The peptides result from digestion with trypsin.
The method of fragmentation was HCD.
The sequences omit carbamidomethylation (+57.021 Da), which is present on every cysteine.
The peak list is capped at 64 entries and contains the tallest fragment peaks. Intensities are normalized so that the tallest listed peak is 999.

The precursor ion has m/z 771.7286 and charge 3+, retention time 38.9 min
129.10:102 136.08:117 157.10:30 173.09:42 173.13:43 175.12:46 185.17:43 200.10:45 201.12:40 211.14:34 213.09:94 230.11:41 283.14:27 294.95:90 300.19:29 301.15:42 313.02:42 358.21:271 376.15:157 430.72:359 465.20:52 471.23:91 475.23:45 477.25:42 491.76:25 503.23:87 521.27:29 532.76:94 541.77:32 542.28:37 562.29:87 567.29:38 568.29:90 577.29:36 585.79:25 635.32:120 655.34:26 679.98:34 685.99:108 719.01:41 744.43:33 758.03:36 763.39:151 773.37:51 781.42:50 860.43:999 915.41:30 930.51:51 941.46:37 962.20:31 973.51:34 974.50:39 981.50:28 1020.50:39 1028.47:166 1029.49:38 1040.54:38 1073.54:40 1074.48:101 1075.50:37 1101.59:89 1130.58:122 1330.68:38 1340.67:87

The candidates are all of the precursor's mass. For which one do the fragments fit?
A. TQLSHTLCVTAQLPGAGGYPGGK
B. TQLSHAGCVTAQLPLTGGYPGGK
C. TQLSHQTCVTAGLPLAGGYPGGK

A, sequence TQLSHTLCVTAQLPGAGGYPGGK. Series b and y, matched ions: 15 for A, 5 for B and 5 for C.

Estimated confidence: firm, 99%
Labelled peaks: 358.21 = y4, 521.27 = y5, 635.32 = y7, 763.39 = y9, 860.43 = y10, 430.72 = y10^2, 973.51 = y11, 1101.59 = y12, 230.11 = b2, 567.29 = b5, 781.42 = b7, 941.46 = b8, 471.23 = b8^2, 1040.54 = b9, 1340.67 = b12, 129.10 = y1-18, 213.09 = b2-17, 562.29 = b10-18^2, 173.09 = internal-TA, 173.13 = internal-LS-28, 200.10 = internal-AQ, 201.12 = internal-LS, 211.14 = internal-LP, 283.14 = internal-PGAG, 301.15 = internal-TAQ, 503.23 = internal-PGAGGY, 136.08 = Y immonium